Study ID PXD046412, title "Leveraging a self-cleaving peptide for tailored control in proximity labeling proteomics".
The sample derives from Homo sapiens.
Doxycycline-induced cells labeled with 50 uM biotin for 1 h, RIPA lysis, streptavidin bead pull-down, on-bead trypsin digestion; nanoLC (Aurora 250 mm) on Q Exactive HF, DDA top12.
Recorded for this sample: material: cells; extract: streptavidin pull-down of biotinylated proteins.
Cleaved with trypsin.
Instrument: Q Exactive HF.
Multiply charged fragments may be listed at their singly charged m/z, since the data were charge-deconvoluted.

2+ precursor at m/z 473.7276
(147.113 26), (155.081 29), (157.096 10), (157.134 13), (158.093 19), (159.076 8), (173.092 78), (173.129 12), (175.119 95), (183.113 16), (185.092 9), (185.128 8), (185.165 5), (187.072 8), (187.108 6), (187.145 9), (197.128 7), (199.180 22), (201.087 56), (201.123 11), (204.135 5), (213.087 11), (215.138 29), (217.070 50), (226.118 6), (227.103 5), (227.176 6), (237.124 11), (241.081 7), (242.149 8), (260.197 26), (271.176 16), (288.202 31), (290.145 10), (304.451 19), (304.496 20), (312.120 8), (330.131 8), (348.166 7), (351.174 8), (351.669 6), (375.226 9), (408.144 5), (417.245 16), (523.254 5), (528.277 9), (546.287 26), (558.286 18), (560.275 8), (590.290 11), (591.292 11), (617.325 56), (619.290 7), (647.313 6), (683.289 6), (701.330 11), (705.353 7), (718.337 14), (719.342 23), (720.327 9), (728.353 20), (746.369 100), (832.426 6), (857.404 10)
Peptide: AEEAEELR (almost certain, 99%)
Chemical formula: C38H63N11O17
Precursor error: +0.3 ppm
Bond coverage: 6 of 7
Organism: Homo sapiens
Neutral mass: 945.441 Da
Residues the ladder does not order: A1-E2
Ion assignments: 746.369 -> y6; 175.119 -> y1; 173.092 -> a2; 201.087 -> b2; 617.325 -> y5; 288.202 -> y2; 546.287 -> y4; 728.353 -> y6-18; 158.093 -> y1-17; 417.245 -> y3; 271.176 -> y2-17; 857.404 -> y7-18; 528.277 -> y4-18; 312.120 -> b3-18; 330.131 -> b3